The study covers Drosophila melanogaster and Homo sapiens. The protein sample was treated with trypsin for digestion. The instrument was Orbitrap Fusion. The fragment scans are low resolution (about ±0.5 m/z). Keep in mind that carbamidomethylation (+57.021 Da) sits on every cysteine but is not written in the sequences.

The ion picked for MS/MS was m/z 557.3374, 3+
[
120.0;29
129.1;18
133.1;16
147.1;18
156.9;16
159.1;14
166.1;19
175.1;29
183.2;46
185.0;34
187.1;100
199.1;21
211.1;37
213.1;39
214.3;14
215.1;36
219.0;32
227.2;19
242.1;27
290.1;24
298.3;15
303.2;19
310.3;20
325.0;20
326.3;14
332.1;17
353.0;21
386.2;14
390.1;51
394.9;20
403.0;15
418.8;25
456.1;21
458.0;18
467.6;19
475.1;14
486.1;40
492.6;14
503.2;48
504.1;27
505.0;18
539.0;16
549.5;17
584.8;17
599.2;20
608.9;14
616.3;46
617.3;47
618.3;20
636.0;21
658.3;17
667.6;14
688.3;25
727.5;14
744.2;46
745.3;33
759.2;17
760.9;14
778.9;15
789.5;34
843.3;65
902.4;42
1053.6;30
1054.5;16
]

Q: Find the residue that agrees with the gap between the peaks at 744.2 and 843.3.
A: The gap amounts to 99.1; the matching residue is valine (V) at residue mass 99.1.

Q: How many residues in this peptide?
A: Length: 15 residues.

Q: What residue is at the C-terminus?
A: It is arginine (R).

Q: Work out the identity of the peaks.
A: y1 = 175.1 | y2 = 303.2 | y3 = 390.1 | y4 = 503.2 | y5 = 616.3 | y6 = 744.2 | y7 = 843.3 | y9 = 1053.6 | b2 = 215.1 | b6 = 617.3 | b11 2+ = 584.8 | a2 = 187.1 | immonium F = 120.0 | b6 13C = 618.3

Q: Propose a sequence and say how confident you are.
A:
- TLAFAIPIVQLLSQR [firm, 99%]

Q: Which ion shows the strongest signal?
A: mz=187.1; ion=a2; description=the first 2 residues (TL), charge 1+, minus CO

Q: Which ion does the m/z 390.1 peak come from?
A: At m/z 390.1: y3, corresponding to the last 3 residues (SQR), charge 1+.

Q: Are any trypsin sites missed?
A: No, none.

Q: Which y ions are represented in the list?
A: y1, y2, y3, y4, y5, y6, y7 and y9.